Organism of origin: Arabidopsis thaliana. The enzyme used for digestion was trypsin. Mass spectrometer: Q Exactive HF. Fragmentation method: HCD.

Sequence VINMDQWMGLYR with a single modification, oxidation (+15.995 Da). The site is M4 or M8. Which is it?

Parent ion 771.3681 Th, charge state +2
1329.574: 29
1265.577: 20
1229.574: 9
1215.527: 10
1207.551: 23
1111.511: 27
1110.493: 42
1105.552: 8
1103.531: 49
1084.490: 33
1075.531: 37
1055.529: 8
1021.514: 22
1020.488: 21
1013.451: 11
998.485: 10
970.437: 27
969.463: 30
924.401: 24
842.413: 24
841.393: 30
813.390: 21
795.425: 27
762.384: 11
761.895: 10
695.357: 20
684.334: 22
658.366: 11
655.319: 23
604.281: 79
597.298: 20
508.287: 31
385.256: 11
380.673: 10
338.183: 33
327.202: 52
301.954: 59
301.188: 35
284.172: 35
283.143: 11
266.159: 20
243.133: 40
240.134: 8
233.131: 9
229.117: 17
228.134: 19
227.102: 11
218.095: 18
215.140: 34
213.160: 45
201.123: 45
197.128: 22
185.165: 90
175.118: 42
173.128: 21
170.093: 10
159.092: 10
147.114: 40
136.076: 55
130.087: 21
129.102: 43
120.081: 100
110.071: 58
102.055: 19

On the basis of y6 at 841.393, y7 at 969.463 and y8 at 1084.490, the site that fits is M8, not M4. The modification is placed on M8, which gives VINMDQWM[Oxidation]GLYR.

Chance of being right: 0.99
Ion assignments: 185.165 = a2, 136.076 = immonium Y, 327.202 = b3, 213.160 = b2, 175.118 = y1, 338.183 = y2, 1084.490 = y8, 508.287 = y4, 969.463 = y7, 841.393 = y6, 1329.574 = y10, 655.319 = y5, 1020.488 = y8-CH4SO, 1265.577 = y10-CH4SO, 1215.527 = y9, 159.092 = immonium W